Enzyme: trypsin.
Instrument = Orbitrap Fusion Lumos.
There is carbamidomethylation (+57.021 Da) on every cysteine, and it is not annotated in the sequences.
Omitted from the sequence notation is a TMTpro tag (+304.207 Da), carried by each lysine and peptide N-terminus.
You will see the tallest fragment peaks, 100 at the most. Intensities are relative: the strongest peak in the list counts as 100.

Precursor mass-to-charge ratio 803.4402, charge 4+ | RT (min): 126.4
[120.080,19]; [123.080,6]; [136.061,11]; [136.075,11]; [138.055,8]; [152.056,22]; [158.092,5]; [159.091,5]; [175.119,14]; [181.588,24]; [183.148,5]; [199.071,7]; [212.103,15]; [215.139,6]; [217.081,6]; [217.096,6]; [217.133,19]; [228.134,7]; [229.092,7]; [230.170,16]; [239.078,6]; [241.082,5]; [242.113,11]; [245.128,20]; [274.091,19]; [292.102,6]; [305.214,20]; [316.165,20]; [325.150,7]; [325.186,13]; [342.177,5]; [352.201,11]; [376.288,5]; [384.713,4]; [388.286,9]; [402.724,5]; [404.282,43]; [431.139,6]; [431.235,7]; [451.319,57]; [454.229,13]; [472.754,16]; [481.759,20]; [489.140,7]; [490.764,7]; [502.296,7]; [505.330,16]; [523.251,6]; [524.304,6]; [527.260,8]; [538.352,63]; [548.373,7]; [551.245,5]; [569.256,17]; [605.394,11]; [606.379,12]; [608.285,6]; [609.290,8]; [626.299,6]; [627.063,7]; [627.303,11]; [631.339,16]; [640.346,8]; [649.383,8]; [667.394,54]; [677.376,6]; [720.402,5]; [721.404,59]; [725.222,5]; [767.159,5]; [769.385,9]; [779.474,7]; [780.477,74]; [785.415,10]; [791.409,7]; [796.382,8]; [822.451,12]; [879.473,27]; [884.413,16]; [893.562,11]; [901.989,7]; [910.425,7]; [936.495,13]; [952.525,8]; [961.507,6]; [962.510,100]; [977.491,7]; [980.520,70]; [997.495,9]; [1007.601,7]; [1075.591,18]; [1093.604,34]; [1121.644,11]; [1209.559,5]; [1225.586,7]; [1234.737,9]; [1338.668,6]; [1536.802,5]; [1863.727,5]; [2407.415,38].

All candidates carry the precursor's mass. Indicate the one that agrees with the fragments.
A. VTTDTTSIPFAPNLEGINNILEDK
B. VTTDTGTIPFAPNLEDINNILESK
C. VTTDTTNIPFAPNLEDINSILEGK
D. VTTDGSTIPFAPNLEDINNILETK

Candidate B. Matches (b and y ions) = 6 for A, 17 for B, 6 for C and 5 for D.

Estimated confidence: confident, 99%
Interpreted peaks: 120.080 [F immonium], 199.071 [int(TD-H2O)], 212.103 [int(PN)], 215.139 [int(TI)], 217.081 [int(TD)], 217.133 [int(PF-CO)], 228.134 [int(NL)], 229.092 [int(NN)], 245.128 [int(PF)], 305.214 [whole tag], 316.165 [int(PFA)], 325.186 [int(PNL)], 342.177 [int(INN)], 376.288 [a1], 404.282 [b1], 451.319 [y1], 454.229 [int(PNLE)], 505.330 [b2], 527.260 [int(PFAPN)], 538.352 [y2], 569.256 [int(PNLED)], 606.379 [b3], 640.346 [int(PFAPNL)], 649.383 [y3-H2O], 667.394 [y3], 721.404 [b4], 780.477 [y4], 822.451 [b5], 879.473 [b6], 893.562 [y5], 901.989 [y13^2+], 952.525 [a7], 962.510 [b7-H2O], 980.520 [b7], 1007.601 [y6], 1075.591 [b8-H2O], 1093.604 [b8], 1121.644 [y7], 1234.737 [y8]